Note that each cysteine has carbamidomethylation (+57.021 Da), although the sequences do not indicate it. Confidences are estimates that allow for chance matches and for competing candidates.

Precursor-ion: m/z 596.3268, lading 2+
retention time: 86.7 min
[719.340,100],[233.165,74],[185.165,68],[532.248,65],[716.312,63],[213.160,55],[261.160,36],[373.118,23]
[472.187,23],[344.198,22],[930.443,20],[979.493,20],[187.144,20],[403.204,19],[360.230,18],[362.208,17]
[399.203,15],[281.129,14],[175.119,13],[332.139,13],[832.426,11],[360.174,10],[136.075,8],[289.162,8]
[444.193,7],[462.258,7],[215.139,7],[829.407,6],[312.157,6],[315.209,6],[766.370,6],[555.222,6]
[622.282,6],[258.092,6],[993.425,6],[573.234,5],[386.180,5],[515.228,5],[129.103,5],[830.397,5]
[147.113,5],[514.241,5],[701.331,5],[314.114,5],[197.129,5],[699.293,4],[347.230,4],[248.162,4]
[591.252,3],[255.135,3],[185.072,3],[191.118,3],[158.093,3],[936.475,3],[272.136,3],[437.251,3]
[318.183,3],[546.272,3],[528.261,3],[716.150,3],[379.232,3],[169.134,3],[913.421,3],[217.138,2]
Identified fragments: 147.113 [y1 +K]; 248.162 [y2 +T]; 347.230 [y3 +V]; 462.258 [y4 +D]; 622.282 [y5 +C]; 719.340 [y6 +P]; 360.174 [y6²⁺]; 832.426 [y7 +I]; 979.493 [y8 +F]; 213.160 [b2 +VI]; 360.230 [b3 +F]; 129.103 [y1-H2O]; 701.331 [y6-H2O]; 185.165 [a2]; 373.118 [int. PCD]; 472.187 [int. PCDV]; 573.234 [int. PCDVT]
Candidate: VIFIPCDVTK (99%)
PTMs: only the fixed ones
Molecular formula: C55H90N12O15S
Bonds covered: 8 of 9
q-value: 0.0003
Order not shown by the fragments: V1-I2

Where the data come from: This one is from Bombyx mori. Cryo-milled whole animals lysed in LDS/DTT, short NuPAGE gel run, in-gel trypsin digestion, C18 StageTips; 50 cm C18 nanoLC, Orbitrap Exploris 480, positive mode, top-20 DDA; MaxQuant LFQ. Protease used: trypsin. Acquisition: HCD on Orbitrap Exploris 480.